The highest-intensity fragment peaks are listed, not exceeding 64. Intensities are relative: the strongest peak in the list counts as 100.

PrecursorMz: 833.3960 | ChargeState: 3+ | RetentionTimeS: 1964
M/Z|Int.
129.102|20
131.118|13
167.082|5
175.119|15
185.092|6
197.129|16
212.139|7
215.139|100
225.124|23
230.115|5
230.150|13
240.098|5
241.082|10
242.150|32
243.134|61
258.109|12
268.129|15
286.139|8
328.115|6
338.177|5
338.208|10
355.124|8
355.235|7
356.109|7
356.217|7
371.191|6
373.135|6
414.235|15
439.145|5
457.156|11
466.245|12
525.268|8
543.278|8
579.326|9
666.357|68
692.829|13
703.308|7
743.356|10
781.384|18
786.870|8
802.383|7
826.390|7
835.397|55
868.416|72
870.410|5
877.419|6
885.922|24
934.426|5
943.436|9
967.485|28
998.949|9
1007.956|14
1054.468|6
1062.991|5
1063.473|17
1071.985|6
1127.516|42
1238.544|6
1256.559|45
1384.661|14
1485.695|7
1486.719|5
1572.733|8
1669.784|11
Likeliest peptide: ELLQEDTPSTKEC[Carbamidomethyl]VSDSLQYR, confident
Modified residues: carbamidomethylation on C13
Elemental formula: C104H168N28O41S
Theoretical neutral mass: 2497.1642 Da
Neutral mass: 2497.166 Da
Ions assigned: 167.082 -> internal-PS-H2O, 175.119 -> y1, 185.092 -> internal-PS, 212.139 -> internal-TK-H2O, 215.139 -> a2, 225.124 -> b2-H2O, 230.115 -> internal-QE-CO, 230.150 -> internal-TK, 240.098 -> internal-QE-H2O, 242.150 -> internal-LQ, 243.134 -> b2, 258.109 -> internal-QE, 268.129 -> internal-TPS-H2O, 286.139 -> internal-TPS, 338.208 -> b3-H2O, 355.124 -> internal-QED-H2O, 355.235 -> internal-LLQ, 356.217 -> b3, 371.191 -> internal-LQE, 373.135 -> internal-QED, 414.235 -> internal-PSTK, 466.245 -> y3, 543.278 -> internal-PSTKE, 579.326 -> y4, 666.357 -> y5, 692.829 -> y11++, 703.308 -> internal-PSTKEC[Carbamidomethyl], 743.356 -> y12++, 781.384 -> y6, 786.870 -> y13++, 826.390 -> y14-H2O++, 835.397 -> y14++, 868.416 -> y7, 885.922 -> y15++, 934.426 -> y16-H2O++, 943.436 -> y16++, 967.485 -> y8, 998.949 -> y17-H2O++, 1007.956 -> y17++, 1063.473 -> y18-NH3++, 1071.985 -> y18++, 1127.516 -> y9, 1238.544 -> y10-H2O, 1256.559 -> y10, 1384.661 -> y11, 1485.695 -> y12, 1572.733 -> y13, 1669.784 -> y14

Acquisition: Sample details: run type: standard. MS2 fragmentation method: HCD. Source: synthetic peptides.